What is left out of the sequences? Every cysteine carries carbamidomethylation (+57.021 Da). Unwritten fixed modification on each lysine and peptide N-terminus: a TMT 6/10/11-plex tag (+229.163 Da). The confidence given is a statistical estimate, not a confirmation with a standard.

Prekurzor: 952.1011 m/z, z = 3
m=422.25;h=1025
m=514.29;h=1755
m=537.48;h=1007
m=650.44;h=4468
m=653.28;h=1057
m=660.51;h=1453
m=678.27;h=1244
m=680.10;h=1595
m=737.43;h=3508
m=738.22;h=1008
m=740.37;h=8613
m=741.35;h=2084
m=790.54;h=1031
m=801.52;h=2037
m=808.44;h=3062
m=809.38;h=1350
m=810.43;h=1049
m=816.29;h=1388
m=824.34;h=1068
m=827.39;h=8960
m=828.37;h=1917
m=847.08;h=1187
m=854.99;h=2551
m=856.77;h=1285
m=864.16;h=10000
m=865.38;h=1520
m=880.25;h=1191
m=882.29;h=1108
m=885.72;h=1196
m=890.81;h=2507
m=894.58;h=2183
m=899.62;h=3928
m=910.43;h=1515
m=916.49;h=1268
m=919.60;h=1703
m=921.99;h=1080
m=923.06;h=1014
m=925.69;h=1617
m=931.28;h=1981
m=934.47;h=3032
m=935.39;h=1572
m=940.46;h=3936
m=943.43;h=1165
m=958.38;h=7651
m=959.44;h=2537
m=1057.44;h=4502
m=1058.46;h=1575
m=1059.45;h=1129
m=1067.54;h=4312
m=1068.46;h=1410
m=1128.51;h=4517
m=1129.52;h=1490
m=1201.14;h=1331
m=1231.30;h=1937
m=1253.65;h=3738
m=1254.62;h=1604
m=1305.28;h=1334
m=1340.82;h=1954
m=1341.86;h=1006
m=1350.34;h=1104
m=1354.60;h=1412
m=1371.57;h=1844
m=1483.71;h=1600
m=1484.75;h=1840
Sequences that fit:
  GYSISAGSDADTENEAVMSPEHAMR	confident
Precursor mass error: +2.3 ppm
Matched intensity: 69%
Bond coverage: 14 of 24
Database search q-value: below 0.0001
From protein: Teneurin-3 (TENM3, Q9P273)
Organism: Homo sapiens
Measured neutral mass: 2853.281 Da
Residues whose order the peaks leave open: G1-I4, G7-D9, A10-D11, N14-E15, P20-E21, H22-M24
Peak labels:
422.25 → a2
514.29 → y4
650.44 → b4
737.43 → b5
740.37 → y6
741.35 → y6 M+1
801.52 → y14^2+
808.44 → b6
827.39 → y7
828.37 → y7 M+1
854.99 → b15-18^2+
864.16 → b15^2+
894.58 → y16^2+
899.62 → b16^2+
934.47 → b8-18
935.39 → b8-18 M+1
958.38 → y8
959.44 → y8 M+1
1057.44 → y9
1058.46 → y9 M+1
1067.54 → b9
1068.46 → b9 M+1
1128.51 → y10
1129.52 → y10 M+1
1253.65 → b11
1254.62 → b11 M+1
1340.82 → b24^2+
1354.60 → b12
1371.57 → y12
1483.71 → b13
1484.75 → b13 M+1

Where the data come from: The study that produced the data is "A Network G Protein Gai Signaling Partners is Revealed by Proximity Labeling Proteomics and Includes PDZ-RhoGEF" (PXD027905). organism=Homo sapiens. For digestion, trypsin was used. Run on Orbitrap Fusion, fragmented with CID. Fragments were measured at unit resolution, so match them within 0.5 m/z.